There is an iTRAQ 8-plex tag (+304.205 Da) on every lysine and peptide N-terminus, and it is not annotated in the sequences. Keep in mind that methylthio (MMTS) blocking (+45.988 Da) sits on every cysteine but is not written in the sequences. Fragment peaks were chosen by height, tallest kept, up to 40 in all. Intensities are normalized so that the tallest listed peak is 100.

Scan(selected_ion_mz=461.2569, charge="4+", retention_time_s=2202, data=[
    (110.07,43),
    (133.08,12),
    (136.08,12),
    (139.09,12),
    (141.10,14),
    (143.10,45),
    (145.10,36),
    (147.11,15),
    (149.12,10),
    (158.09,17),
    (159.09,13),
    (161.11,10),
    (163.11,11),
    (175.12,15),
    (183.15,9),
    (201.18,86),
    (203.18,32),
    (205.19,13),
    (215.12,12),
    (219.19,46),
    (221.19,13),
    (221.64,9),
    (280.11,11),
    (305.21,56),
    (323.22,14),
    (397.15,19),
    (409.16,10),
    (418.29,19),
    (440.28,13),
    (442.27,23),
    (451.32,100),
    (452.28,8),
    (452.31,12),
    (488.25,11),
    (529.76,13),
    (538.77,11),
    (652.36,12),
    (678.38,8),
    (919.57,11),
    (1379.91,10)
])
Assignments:
451.32 y1
452.28 b1
652.36 b3
488.25 b6++
538.77 b7++
529.76 b7-H2O++
110.07 Imm-H
305.21 whole tag
Leading candidate: FAEHGETLAMK, probability 0.99
Mods: only the fixed ones | Molecular formula: C68[13C]14H132N20[15N]2O23S | Precursor mass error: +1.0 ppm | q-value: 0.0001 | Residues the ladder does not order: A2-E3, H4-E6, L8-M10

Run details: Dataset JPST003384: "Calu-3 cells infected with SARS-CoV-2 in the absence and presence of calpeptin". Species: Homo sapiens. Sample details: strain: Calu-3; material: cells. The proteins were cleaved with trypsin. Note that the instrument was TripleTOF 5600.